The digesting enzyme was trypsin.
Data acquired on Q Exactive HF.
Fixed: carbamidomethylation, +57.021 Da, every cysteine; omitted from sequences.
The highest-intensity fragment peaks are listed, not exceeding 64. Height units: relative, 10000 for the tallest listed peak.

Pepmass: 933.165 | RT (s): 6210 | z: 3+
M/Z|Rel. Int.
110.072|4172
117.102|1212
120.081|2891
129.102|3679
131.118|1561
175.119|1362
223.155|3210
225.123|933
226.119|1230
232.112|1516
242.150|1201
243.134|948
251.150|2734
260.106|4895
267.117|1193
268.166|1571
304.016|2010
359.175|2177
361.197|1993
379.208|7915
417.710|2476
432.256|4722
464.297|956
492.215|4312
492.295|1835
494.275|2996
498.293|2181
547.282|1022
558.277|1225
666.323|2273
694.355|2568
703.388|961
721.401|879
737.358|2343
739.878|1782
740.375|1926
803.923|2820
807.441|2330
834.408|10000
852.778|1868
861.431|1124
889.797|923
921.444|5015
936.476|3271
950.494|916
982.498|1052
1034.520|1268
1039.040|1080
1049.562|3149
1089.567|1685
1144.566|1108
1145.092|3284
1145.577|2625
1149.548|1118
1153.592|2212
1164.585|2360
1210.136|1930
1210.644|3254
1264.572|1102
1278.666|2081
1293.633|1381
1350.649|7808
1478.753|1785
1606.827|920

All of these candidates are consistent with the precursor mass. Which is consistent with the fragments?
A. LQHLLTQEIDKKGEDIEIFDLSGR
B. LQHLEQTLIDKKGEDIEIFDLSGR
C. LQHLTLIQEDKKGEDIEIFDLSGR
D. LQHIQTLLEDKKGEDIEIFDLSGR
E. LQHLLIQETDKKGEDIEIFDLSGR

D, which is LQHIQTLLEDKKGEDIEIFDLSGR. The number of matched b and y ions is 22 for A, 21 for B, 21 for C, 26 for D and 21 for E.

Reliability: 99%
Peak assignments: y1 +R = 175.119; y4 +LSG = 432.256; y5 +D = 547.282; y6 +F = 694.355; y7 +I = 807.441; y8 +E = 936.476; y9 +I = 1049.562; y10 +D = 1164.585; y11 +E = 1293.633; y12 +G = 1350.649; y13 +K = 1478.753; y13²⁺ = 739.878; y14 +K = 1606.827; y14²⁺ = 803.923; y15²⁺ +D = 861.431; y17²⁺ +LE = 982.498; y18²⁺ +L = 1039.040; y19²⁺ +T = 1089.567; y20²⁺ +Q = 1153.592; y21²⁺ +I = 1210.136; y22²⁺ +H = 1278.666; y22³⁺ = 852.778; b2 +LQ = 242.150; b3 +H = 379.208; b4 +I = 492.295; b6 +QT = 721.401; b6²⁺ = 361.197; y20-NH3²⁺ = 1145.092; b2-NH3 = 225.123; b6-H2O = 703.388; a4 = 464.297; internal HI-CO = 223.155; internal LE = 243.134; internal HI = 251.150; immonium H = 110.072; immonium F = 120.081; y13²⁺ 13C = 740.375; y21²⁺ 13C = 1210.644